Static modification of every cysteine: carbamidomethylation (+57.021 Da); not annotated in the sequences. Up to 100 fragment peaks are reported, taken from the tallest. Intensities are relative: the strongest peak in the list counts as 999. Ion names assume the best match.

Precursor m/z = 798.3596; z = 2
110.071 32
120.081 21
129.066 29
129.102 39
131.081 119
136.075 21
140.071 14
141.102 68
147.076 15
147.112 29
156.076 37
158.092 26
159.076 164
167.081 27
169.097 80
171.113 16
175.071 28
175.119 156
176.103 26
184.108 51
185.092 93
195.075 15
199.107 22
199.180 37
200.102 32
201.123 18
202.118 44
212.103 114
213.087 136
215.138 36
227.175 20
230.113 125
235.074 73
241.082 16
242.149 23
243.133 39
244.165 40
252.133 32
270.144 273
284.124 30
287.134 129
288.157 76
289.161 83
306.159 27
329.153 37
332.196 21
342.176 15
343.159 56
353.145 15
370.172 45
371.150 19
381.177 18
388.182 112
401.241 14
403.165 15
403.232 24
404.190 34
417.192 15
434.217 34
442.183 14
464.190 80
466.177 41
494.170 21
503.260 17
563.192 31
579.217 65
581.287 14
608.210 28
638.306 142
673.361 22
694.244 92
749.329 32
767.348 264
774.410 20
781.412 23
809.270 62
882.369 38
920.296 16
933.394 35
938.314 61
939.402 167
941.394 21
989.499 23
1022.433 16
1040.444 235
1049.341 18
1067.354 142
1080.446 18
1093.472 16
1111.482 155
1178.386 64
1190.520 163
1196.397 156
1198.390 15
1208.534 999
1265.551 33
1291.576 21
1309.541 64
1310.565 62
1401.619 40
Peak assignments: 175.119 (y1), 306.159 (y2), 434.217 (y3), 581.287 (y4), 638.306 (y5), 767.348 (y6), 882.369 (y7), 939.402 (y8), 1040.444 (y9), 1111.482 (y10), 1208.534 (y11), 159.076 (b2), 287.134 (b3), 388.182 (b4), 158.092 (y1-NH3), 417.192 (y3-NH3), 1022.433 (y9-H2O), 1093.472 (y10-H2O), 1190.520 (y11-H2O), 1291.576 (y12-H2O), 370.172 (b4-H2O), 131.081 (a2), 141.102 (int. PA-CO), 169.097 (int. PA), 171.113 (int. TP-CO), 199.107 (int. TP), 200.102 (int. AQ), 202.118 (int. QT-CO), 212.103 (int. QT-H2O), 230.113 (int. QT), 252.133 (int. TPA-H2O), 270.144 (int. TPA), 120.081 (Imm-F)
Call: SAQTPATGDEGFQMR
Probability: 99%
Elemental formula: C65H102N20O25S
Calculated monoisotopic mass: 1594.7046 Da
Precursor error: +0.0 ppm
Intensity explained: 59%
Cleavages seen: 13 of 14
Observed mass: 1594.705 Da
Stretches of unproven order: S1-A2

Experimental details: Species in the dataset: Spodoptera frugiperda and Trichoplusia ni. Protein cleavage by trypsin. The peak lists were processed by MaxQuant, which moves fragments of known charge to their 1+ m/z.